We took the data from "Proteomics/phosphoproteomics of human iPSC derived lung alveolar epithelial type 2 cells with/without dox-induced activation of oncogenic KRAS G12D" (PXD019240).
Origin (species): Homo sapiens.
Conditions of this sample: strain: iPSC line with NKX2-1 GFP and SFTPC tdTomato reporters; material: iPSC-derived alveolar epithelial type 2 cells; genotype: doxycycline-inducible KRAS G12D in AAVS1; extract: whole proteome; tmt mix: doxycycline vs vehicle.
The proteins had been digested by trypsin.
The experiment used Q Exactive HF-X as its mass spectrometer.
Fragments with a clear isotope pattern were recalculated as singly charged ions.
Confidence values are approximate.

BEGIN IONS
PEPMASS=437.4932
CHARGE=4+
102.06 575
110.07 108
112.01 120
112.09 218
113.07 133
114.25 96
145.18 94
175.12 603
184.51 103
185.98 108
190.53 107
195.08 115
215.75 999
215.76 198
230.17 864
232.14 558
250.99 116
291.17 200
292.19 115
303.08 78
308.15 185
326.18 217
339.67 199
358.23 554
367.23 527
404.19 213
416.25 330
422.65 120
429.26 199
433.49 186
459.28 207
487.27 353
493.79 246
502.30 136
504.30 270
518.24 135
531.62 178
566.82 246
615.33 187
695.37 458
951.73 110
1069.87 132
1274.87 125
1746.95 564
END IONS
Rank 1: (tmt)-QEQEEEGRK(tmt)R
Chance of being right: 99%
Next best: none close
Modifications: a TMT 6/10/11-plex tag on the N-terminus and a TMT 6/10/11-plex tag on K9 | Formula: C66[13C]8H125N21[15N]2O25 | Error: +0.6 ppm | Share of listed intensity explained: 48% | Protein match: Cytosolic acyl coenzyme A thioester hydrolase (ACOT7, O00154) | Protein's organism: Homo sapiens
Interpreted peaks: 102.06 = immonium E, 112.09 = immonium R-17, 175.12 = y1, 230.17 = intact tag, 292.19 = y5^3+, 358.23 = b1, 429.26 = y5-17^2+, 459.28 = a2, 487.27 = b2, 493.79 = y6-17^2+, 502.30 = y6^2+, 566.82 = y7^2+, 615.33 = b3, 695.37 = y9^2+, 1746.95 = parent